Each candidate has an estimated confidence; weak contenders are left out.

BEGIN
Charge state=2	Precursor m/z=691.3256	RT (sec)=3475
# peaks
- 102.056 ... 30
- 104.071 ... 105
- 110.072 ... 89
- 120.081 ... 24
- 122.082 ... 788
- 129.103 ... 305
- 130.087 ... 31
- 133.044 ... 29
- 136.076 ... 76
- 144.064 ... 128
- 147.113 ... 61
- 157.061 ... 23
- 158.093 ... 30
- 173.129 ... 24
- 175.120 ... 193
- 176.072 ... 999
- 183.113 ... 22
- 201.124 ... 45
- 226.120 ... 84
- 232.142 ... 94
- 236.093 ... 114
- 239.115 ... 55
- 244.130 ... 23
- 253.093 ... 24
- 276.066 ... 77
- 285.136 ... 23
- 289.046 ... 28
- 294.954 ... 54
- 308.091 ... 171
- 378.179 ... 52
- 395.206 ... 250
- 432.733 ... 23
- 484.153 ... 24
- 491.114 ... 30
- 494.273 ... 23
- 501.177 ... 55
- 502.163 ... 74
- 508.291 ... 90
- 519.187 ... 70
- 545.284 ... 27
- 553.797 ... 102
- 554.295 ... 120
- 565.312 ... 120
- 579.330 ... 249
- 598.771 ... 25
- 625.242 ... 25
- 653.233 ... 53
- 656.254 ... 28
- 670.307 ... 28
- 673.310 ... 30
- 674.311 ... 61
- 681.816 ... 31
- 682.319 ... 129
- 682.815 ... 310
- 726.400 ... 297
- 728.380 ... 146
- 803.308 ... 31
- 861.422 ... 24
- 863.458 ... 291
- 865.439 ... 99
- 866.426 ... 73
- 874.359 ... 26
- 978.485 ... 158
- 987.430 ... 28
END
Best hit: C[Carbamidomethyl]DKDHFAIYGR, 0.99
Mods: carbamidomethylation on C1 | Calculated mass: 1380.6245 Da | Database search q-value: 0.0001 | Order not fixed by the main ion series: C1-D2
Identified fragments: 110.072 is imm(H), 120.081 is imm(F), 133.044 is a1, 136.076 is imm(Y), 158.093 is y1-NH3, 175.120 is y1, 232.142 is y2, 244.130 is internal DK, 253.093 is internal DH, 276.066 is b2, 285.136 is internal HF, 378.179 is y3-NH3, 395.206 is y3, 501.177 is b4-H2O, 502.163 is b4-NH3, 508.291 is y4, 519.187 is b4, 545.284 is y9-NH3(2+), 553.797 is y9(2+), 554.295 is y9(2+) isotope, 579.330 is y5, 656.254 is b5, 682.319 is p-H2O(2+), 682.815 is p-NH3(2+), 726.400 is y6, 803.308 is b6, 863.458 is y7, 874.359 is b7, 978.485 is y8, 987.430 is b8

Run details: Species listed for the study: Ixodes scapularis and Oryctolagus cuniculus. Conditions of this sample: extract: urea protein extract, trypsin digest. Digestion: trypsin. Measured on Q Exactive HF.